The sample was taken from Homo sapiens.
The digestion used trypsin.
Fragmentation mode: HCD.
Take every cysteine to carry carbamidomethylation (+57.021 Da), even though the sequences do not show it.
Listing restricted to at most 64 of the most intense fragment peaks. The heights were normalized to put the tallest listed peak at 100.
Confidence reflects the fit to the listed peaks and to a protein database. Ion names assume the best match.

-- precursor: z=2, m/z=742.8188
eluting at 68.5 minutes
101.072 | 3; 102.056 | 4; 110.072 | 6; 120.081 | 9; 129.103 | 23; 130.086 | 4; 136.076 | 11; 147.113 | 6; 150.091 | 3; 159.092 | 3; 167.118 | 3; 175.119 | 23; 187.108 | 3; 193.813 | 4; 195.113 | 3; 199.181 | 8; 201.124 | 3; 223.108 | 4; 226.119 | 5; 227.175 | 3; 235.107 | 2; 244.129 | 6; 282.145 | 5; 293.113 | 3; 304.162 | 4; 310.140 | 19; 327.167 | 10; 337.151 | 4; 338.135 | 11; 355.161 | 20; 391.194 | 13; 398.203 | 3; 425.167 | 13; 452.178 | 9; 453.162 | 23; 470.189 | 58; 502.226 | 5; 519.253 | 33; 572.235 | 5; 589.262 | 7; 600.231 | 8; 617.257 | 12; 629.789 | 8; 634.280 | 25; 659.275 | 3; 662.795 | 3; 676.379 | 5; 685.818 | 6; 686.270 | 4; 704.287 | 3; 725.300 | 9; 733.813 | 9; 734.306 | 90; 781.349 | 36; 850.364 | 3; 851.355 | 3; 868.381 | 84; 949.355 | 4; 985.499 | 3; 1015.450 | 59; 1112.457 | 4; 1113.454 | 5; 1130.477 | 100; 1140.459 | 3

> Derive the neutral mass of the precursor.
M = (m/z − 1.00728) × 2 = 1483.623 Da.

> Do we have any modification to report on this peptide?
Yes, the following: cyclisation to pyroglutamate on the N-terminus.

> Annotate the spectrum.
y9 1130.477 | precursor-NH3²⁺ 734.306 | y7 868.381 | y8 1015.450 | b4 470.189 | y6 781.349 | y4 519.253 | y5 634.280 | b4-NH3 453.162 | y1 175.119 | b3 355.161 | y3 391.194 | b5 617.257 | b3-NH3 338.135 | a3 327.167 | imm F 120.081 | precursor-H2O²⁺ 733.813 | b4-H2O 452.178 | y10²⁺ 629.789 | b5-NH3 600.231 | a5 589.262 | DK internal 244.129 | y9-NH3 1113.454 | y4-NH3 502.226 | y9-H2O 1112.457 | b8-NH3 949.355 | b3-H2O 337.151 | imm E 102.056 | y2 304.162 | y7-H2O 850.364 | imm Q 101.072 | b7 851.355 | b6 704.287 | FS internal 235.107

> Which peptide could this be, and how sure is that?
[-17.0265]-QDKDFSFDQSER (prob. 99%)